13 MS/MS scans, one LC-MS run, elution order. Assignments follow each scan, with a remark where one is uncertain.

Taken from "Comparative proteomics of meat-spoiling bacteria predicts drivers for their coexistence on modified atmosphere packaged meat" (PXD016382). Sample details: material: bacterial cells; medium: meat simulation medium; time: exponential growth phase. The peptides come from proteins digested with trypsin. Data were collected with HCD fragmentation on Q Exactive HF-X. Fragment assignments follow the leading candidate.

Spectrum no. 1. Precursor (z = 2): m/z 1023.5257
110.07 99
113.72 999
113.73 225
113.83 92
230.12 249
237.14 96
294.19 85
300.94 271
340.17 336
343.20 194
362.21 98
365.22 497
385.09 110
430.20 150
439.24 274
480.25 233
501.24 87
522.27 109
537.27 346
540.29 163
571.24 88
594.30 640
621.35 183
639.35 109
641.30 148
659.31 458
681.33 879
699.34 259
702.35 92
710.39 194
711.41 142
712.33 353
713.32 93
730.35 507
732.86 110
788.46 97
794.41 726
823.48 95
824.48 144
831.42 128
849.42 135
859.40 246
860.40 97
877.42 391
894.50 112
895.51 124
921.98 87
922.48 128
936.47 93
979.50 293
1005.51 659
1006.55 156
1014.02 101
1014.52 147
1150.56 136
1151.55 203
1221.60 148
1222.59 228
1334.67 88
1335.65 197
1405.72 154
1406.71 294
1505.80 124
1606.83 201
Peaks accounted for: y16-H2O²⁺ 794.41; b3 340.17; b4 439.24; y12 M+1 1222.59; y11 M+1 1151.55; internal ALAS 343.20; b7 710.39; b6-H2O 621.35; b5 540.29; y14 1405.72; y12 1221.60; parent-NH3²⁺ M+1 1014.52; b8 M+1 824.48; y11 1150.56; b9 M+1 895.51; b9 894.50; b5-H2O 522.27; b6 639.35; parent-NH3²⁺ 1014.02; imm. H 110.07; y3 362.21; b8 823.48; y13 1334.67
Matches: {"TTHVTVALASQSSGENVQSK via the M+2 peak": 0.50, "TTHVTVALASQSSGEN(+0.98)VQSK via the M+1 peak": 0.20, "TTHVTVALASQ(+0.98)SSGENVQSK via the M+1 peak": 0.15, "anything else": 0.15}
The 1 Da shift has two readings: isotope or deamidation.

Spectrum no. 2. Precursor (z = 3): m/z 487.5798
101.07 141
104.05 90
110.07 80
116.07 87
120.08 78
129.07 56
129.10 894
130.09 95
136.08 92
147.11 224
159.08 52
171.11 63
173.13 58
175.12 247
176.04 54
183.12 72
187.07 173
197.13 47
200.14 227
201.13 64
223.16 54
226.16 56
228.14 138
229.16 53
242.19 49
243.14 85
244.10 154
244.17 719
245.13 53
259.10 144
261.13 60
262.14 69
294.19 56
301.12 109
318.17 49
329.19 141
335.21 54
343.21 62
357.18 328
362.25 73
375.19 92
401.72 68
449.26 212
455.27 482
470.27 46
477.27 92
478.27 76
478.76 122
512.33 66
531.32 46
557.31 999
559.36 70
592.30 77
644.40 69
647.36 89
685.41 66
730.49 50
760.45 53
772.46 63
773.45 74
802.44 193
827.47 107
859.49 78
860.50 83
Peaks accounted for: y1-H2O 129.10; a2 200.14; y1 147.11; y7 802.44; imm. Q 101.07; b2 228.14; y1-NH3 130.09; y4 477.27; imm. M 104.05; y5 592.30; y3 362.25; y7²⁺ 401.72
Matches: {"NLGDQMPLDN(+0.98)SKK": 0.90}
Theoretical neutral mass: 1459.6977 Da | Matched intensity: 26% | Cleavages seen: 6 of 12

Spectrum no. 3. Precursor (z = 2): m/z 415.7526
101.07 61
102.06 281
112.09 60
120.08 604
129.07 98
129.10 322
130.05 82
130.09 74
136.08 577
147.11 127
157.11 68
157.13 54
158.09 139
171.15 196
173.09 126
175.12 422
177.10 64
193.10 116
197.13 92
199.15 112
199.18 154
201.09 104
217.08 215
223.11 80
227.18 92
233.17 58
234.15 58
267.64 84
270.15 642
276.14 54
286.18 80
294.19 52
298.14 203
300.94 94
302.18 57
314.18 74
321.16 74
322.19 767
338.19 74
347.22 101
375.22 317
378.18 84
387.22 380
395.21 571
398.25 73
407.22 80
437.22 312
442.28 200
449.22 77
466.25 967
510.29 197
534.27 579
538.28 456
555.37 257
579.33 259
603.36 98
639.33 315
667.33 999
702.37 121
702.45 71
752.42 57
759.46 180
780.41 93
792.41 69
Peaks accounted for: -
Matches: unassigned

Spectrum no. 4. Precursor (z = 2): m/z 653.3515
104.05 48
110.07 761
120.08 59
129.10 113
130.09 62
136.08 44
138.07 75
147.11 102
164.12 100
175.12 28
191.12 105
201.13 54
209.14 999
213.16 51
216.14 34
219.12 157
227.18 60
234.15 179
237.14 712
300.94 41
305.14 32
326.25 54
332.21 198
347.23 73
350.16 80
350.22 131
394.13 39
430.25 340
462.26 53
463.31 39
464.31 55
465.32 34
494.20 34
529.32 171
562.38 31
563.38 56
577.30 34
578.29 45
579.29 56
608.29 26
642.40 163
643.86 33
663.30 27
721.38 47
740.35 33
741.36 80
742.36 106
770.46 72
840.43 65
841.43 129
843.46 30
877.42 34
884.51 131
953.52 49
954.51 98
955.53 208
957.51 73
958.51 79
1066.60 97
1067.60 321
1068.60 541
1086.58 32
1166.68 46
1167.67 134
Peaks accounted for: y4 430.25; y5 529.32; y6 642.40; b2 219.12; y8 884.51; a2 191.12; b3 350.16; y7 770.46; imm. F 120.08; imm. M 104.05; y10 1086.58; y1 175.12; b6 663.30
Matches: {"AFMANQIVPASR via the M+1 peak": 0.99}
Theoretical neutral mass: 1303.6707 Da | Matched intensity: 18% | Cleavages seen: 8 of 11

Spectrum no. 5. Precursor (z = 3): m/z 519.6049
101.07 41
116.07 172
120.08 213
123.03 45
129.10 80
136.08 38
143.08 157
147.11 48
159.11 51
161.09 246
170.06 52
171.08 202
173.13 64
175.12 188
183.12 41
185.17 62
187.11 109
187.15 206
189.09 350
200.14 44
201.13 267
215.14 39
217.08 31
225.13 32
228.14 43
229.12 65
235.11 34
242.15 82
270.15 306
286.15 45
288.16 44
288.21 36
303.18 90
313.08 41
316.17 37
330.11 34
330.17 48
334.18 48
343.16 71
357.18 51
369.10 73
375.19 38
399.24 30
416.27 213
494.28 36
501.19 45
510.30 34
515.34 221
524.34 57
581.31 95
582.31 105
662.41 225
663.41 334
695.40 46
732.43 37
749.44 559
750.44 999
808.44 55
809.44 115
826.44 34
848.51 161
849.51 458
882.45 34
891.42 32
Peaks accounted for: -
Matches: no peptide assigned

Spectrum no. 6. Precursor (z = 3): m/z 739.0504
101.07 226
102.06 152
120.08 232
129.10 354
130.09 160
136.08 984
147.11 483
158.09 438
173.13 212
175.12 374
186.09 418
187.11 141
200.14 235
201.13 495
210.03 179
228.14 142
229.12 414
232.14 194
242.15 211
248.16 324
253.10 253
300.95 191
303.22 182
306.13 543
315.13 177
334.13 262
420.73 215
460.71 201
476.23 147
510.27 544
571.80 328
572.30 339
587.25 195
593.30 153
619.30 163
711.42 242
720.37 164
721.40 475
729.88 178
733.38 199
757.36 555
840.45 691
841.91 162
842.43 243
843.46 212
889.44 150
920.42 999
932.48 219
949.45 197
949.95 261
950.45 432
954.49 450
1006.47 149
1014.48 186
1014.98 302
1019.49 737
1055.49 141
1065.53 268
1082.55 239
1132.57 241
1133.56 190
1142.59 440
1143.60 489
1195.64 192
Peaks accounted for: b8 920.42; imm. Y 136.08; b9 1019.49; y7 840.45; b7 757.36; y1 147.11; y8 954.49; y1-H2O 129.10; y2 248.16; y9-NH3 1065.53; b10 1132.57; y9 1082.55; imm. Q 101.07; y7²⁺ 420.73; b8²⁺ 460.71; b5 587.25; y10 1195.64; y1-NH3 130.09; a1 102.06
Matches: {"ERADDIGYVLQNPNHMITK via the M+1 peak": 0.99}
Theoretical neutral mass: 2213.0899 Da | Matched intensity: 39% | Cleavages seen: 9 of 18

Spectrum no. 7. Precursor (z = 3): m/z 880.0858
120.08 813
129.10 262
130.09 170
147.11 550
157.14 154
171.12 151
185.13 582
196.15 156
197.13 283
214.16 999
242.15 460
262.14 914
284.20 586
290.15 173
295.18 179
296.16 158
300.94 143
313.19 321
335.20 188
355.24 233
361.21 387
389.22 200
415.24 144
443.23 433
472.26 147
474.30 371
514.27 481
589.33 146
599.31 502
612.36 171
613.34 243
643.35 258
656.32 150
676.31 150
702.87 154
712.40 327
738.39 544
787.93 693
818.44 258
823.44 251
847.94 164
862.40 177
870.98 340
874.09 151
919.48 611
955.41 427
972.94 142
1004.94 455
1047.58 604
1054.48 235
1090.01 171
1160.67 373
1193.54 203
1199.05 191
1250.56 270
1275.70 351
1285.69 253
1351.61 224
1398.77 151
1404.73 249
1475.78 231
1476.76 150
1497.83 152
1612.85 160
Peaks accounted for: a2 214.16; imm. F 120.08; internal IA 185.13; y1 147.11; b5-NH3 514.27; b2 242.15; y19²⁺ 1004.94; b4-NH3 443.23; y18²⁺ 955.41; b3 313.19; y11 1250.56; y1-H2O 129.10; b6-NH3 613.34; y20²⁺ 1054.48; y12 1351.61; y10 1193.54; internal AFAV 389.22; y23²⁺ 1199.05; y3 335.20; b3-H2O 295.18; internal AFA 290.15; b6-H2O 612.36; y21²⁺ 1090.01; y1-NH3 130.09; b3-NH3 296.16; internal IA-CO 157.14; internal AV 171.12; parent-H2O³⁺ 874.09; y12²⁺ 676.31; y5-H2O 656.32; y4 472.26; y19-CH4SO²⁺ 972.94
Matches: {"QIAFAVVGDGEAETGPSM(+15.99)TSW(+15.99)HSTK": 0.70, "anything else": 0.30}

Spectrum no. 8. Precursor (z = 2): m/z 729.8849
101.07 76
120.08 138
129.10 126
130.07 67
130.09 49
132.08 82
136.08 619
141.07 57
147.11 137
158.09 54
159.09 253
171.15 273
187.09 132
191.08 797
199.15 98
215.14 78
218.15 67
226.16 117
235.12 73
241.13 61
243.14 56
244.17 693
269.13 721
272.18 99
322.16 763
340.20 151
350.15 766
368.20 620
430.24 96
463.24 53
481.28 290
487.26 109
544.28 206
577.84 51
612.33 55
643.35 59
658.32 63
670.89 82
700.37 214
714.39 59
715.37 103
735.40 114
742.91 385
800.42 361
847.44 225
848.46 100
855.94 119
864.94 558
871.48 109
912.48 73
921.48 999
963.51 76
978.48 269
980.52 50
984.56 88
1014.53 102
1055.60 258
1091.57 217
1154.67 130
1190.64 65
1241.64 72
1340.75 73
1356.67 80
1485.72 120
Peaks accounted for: b3 269.13; b4 368.20; b5 481.28; y10 978.48; y9 847.44; y11 1091.57; y8 700.37; y6 544.28; a4 340.20; imm. F 120.08; y1 147.11; y1-H2O 129.10; y5 487.26; y4 430.24; imm. Q 101.07; y2 218.15; y12 1190.64; a3 241.13; y7 643.35; b2 141.07; b6 612.33; y1-NH3 130.09
Matches: {"(+26.02)-GGQVLMFGVGGPDAK": 0.90}
Theoretical neutral mass: 1457.7337 Da | Matched intensity: 30% | Cleavages seen: 12 of 14

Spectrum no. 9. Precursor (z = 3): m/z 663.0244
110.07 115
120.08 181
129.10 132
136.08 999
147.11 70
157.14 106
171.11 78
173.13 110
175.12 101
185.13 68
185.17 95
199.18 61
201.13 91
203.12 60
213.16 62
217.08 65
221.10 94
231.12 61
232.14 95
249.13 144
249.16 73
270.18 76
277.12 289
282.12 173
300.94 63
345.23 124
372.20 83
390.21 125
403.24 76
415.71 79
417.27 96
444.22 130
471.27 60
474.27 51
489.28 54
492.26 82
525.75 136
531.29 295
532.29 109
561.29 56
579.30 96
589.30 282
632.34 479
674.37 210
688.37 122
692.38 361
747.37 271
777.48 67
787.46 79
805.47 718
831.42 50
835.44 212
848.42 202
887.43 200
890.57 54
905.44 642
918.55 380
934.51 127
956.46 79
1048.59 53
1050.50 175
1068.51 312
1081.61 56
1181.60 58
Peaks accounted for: imm. Y 136.08; b8 805.47; y9 905.44; y6 632.34; b9 918.55; b7 692.38; y10 1068.51; y5 531.29; y7 747.37; b7-H2O 674.37; y8 848.42; y9-H2O 887.43; y10-H2O 1050.50; b3 282.12; y10-H2O²⁺ 525.75; y9-H2O²⁺ 444.22; y3 345.23; imm. H 110.07; internal IS-CO 173.13; y1 175.12; b6 579.30; y2 232.14; internal YG 221.10; internal IS 201.13; b5 492.26; y8-H2O²⁺ 415.71; b8-H2O 787.46; internal LG 171.11; b8²⁺ 403.24; internal TD 217.08; y11 1181.60; b10 1081.61; b6-H2O 561.29; y4 474.27
Matches: {"SGHPISILLYGTDTGELGR via the M+1 peak": 0.99}
Theoretical neutral mass: 1985.0218 Da | Matched intensity: 70% | Cleavages seen: 15 of 18

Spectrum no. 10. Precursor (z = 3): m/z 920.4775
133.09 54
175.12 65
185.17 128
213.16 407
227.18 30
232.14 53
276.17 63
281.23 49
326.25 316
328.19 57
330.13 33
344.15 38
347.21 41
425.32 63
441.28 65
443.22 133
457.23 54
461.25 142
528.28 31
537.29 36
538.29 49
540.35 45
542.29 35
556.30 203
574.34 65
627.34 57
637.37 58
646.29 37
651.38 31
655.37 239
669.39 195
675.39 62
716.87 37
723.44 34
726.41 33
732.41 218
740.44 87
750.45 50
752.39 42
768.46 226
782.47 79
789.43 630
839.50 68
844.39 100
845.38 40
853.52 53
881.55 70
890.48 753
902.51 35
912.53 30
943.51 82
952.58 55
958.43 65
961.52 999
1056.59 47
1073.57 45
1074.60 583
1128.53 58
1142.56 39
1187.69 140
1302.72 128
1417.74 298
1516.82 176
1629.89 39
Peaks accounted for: y8 844.39; y1 175.12; y9 958.43; y2 232.14; b10 1073.57; b14²⁺ 752.39; y11 1142.56; y6 646.29; b13²⁺ 716.87; b10²⁺ 537.29
Matches: {"RISSSTLNDVIMDAIAINPTPSDN(+0.98)GR via the M+1 peak": 0.25, "anything else": 0.75}

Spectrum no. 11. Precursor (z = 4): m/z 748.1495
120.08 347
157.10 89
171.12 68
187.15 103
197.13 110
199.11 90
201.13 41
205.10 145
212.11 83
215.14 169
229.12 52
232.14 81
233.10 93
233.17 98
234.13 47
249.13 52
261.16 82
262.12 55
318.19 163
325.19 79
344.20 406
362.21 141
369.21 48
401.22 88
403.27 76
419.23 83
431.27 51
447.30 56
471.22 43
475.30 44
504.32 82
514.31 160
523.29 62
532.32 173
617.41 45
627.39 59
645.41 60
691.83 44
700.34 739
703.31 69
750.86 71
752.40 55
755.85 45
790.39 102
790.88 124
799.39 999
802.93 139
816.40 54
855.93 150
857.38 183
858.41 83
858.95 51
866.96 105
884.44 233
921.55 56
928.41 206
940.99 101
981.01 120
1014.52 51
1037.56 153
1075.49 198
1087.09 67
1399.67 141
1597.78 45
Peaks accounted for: y5 532.32; a3 318.19; y5-H2O 514.31; y18²⁺ 1037.56; a2 205.10; y14²⁺ 802.93; y17²⁺ 981.01; y15²⁺ 866.96; b2 233.10; y4-H2O 401.22; y4 419.23; b6 703.31; y19²⁺ 1087.09; y13²⁺ 752.40; b7 816.40
Matches: {"TMIDNQLVLDIQTYITAHKEELQSGK via the M+1 peak": 0.90}
Theoretical neutral mass: 2987.5274 Da | Matched intensity: 21% | Cleavages seen: 10 of 25

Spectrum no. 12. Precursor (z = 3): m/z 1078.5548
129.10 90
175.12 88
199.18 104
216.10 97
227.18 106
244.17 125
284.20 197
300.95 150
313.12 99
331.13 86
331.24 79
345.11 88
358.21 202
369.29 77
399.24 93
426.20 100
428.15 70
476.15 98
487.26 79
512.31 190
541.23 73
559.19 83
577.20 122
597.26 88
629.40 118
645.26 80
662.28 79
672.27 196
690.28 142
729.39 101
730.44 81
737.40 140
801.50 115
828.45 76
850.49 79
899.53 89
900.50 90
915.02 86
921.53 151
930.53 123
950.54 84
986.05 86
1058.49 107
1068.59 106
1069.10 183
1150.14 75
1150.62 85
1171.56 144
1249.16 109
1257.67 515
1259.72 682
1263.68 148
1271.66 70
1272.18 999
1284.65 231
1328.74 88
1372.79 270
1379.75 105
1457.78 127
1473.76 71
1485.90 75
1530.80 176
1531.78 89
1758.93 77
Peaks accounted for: y22²⁺ 1272.18; y11 1259.72; y12 1372.79; b6-H2O 672.27; y19²⁺ M+1 1069.10; y8 921.53; y22-NH3²⁺ 1263.68; b6 690.28; y6 737.40; b5 577.20; y19²⁺ 1068.59; internal IL 227.18; internal IL-CO 199.18; internal NN(+0.98)T-H2O 313.12; b4 476.15; y3-NH3 399.24; internal DNN(+0.98) 345.11; y1 175.12; y23²⁺ 1328.74; internal NN(+0.98)T 331.13; b5-H2O 559.19; y7 850.49; y13 1485.90; y20²⁺ 1150.14
Matches: {"MDNN(+0.98)TLPFYNLNDGHILPQIALGTYQIR via the M+1 peak": 0.50, "MDN(+0.98)NTLPFYNLNDGHILPQIALGTYQIR via the M+1 peak": 0.40}

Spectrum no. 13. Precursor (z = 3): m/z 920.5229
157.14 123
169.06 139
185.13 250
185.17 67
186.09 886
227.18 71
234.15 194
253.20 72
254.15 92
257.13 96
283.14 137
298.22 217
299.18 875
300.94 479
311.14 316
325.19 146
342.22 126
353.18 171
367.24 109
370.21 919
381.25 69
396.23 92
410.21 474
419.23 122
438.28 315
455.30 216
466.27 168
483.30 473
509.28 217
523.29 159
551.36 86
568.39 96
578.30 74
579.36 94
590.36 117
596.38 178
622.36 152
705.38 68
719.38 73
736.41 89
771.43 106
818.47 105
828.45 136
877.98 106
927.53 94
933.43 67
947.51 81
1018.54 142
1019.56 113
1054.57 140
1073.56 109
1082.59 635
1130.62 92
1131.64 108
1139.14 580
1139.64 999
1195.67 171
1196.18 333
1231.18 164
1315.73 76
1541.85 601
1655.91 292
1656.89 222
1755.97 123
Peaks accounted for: y22²⁺ M+1 1139.64; b4 370.21; b2 186.09; b3 299.18; y21²⁺ 1082.59; y14 1541.85; y22²⁺ 1139.14; b5 483.30; y23²⁺ M+1 1196.18; internal GN(-17.03)GV 311.14; y15 1655.91; internal LA 185.13; internal LAI 298.22; a5 455.30; y2 234.15; b6 596.38; y23²⁺ 1195.67; b4-NH3 353.18; b5-NH3 466.27; y24²⁺ 1231.18; y9 1018.54; b2-NH3 169.06; y15²⁺ 828.45; a4 342.22; internal LA-CO 157.14; y5 590.36; y10 1131.64; y16²⁺ 877.98; y14²⁺ 771.43; y7 818.47; y17²⁺ 927.53; b6-NH3 579.36; y22-NH3²⁺ 1130.62; y8 947.51; internal IL 227.18; y6 705.38
Matches: {"GQLAILGN(-17.03)GVVVNPEALLAEIDKVESK": 0.70, "anything else": 0.30}